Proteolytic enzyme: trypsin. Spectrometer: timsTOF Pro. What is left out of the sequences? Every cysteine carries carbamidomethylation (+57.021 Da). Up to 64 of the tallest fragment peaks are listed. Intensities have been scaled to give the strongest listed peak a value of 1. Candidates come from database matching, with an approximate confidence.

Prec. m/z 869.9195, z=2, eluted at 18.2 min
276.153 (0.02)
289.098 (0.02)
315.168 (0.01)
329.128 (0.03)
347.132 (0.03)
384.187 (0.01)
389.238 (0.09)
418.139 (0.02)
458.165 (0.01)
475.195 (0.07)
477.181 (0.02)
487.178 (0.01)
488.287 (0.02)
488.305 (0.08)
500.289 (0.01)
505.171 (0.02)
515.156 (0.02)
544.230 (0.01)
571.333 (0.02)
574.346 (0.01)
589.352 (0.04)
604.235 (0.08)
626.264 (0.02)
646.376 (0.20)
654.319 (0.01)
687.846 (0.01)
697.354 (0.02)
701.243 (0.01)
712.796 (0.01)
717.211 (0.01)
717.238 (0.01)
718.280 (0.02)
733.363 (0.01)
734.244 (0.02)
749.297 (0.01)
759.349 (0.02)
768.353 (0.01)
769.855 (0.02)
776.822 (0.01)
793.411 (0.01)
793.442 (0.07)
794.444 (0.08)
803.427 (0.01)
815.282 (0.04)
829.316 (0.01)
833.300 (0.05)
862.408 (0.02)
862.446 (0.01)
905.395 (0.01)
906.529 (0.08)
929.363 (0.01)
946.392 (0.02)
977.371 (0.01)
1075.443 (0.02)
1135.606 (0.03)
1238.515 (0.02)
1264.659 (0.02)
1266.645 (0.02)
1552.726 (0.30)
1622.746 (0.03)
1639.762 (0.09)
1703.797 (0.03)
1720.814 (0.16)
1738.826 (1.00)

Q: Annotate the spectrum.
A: 276.15: y2, 329.13: b3-H2O, 347.13: b3, 389.24: y3, 418.14: internal-CQE, 458.17: b4-NH3, 475.20: b4, 487.18: internal-QEND, 488.31: y4, 505.17: internal-SCQE, 589.35: y5, 604.24: b5, 646.38: y6, 687.85: y12-H2O++, 701.24: b6-NH3, 718.28: b6, 768.35: y13-NH3++, 793.44: y7, 833.30: b7, 906.53: y8, 929.36: b8-NH3, 946.39: b8, 1075.44: b9-H2O, 1135.61: y10, 1552.73: y13, 1622.75: y14-NH3, 1639.76: y14, 1738.83: precursor

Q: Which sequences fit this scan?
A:
#1 VSCQENDLFGTVIEK	very strong

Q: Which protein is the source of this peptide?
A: Nuclear protein localization protein 4 (NPL4, P33755), residues 14 to 28.

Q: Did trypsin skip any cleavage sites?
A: None.

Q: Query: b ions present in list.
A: b3, b4, b5, b6, b7 and b8.